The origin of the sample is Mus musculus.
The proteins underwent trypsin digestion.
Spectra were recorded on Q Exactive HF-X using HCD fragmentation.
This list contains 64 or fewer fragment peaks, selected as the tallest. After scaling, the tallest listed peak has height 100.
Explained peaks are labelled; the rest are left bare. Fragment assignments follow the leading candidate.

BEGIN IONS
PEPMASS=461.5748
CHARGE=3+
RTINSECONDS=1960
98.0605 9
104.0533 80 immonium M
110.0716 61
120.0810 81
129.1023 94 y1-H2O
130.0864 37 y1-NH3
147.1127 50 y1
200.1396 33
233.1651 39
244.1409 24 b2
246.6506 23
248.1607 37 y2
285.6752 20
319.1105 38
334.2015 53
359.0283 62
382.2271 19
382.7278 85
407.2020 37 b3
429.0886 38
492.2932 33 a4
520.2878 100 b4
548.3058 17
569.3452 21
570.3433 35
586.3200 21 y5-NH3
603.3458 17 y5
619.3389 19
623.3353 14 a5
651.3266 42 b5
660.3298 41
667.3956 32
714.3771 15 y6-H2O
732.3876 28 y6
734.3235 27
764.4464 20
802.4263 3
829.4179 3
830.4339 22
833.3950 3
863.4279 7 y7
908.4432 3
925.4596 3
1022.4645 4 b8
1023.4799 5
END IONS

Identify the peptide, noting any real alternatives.
SRYLMEQNITK, 99%

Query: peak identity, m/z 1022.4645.
Peak at m/z 1022.4645, assigned b8: the first 8 residues (SRYLMEQN), charge 1+.